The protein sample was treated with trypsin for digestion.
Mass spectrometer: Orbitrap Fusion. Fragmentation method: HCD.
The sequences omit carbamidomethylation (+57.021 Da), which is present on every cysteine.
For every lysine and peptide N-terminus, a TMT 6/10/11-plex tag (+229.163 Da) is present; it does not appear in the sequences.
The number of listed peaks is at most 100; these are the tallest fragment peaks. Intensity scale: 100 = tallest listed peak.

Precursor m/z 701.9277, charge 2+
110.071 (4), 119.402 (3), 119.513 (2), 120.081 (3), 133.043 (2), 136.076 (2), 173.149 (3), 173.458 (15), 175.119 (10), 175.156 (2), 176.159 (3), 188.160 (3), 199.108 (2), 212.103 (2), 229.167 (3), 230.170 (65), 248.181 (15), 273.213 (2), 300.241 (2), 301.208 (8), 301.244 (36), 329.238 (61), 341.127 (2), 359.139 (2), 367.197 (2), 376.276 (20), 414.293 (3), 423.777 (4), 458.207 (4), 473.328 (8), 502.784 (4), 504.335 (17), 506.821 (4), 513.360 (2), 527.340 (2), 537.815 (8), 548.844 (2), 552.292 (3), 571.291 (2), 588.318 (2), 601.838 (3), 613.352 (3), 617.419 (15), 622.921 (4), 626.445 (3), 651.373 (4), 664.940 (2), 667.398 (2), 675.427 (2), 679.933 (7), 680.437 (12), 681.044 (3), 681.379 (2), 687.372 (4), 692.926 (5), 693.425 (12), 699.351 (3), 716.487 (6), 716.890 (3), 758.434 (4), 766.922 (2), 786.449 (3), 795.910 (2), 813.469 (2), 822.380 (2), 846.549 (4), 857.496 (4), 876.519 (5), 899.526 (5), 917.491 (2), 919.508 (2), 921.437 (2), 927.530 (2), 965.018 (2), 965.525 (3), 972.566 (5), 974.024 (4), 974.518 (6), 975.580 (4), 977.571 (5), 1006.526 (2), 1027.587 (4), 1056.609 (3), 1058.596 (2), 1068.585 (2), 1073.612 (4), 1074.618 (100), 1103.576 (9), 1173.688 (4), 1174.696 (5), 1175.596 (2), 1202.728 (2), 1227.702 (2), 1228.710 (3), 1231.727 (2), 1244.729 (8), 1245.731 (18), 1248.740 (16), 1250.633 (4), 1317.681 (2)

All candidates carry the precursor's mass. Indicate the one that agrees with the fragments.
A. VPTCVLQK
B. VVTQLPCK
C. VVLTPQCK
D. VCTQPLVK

A.

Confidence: almost certain, 99%
Fragment annotation: 376.276 = y1 +K; 504.335 = y2 +Q; 617.419 = y3 +L; 716.487 = y4 +V; 876.519 = y5 +C; 977.571 = y6 +T; 1074.618 = y7 +P; 537.815 = y7++; 329.238 = b1 +V; 527.340 = b3 +PT; 687.372 = b4 +C; 899.526 = b6 +VL; 1027.587 = b7 +Q; 1056.609 = y7-H2O; 301.244 = a1; 692.926 = p-H2O++; 199.108 = internal-PT; 341.127 = internal-PTC-H2O; 359.139 = internal-PTC; 458.207 = internal-PTCV; 571.291 = internal-PTCVL; 699.351 = internal-PTCVLQ; 133.043 = immonium C(cam); 230.170 = tag ion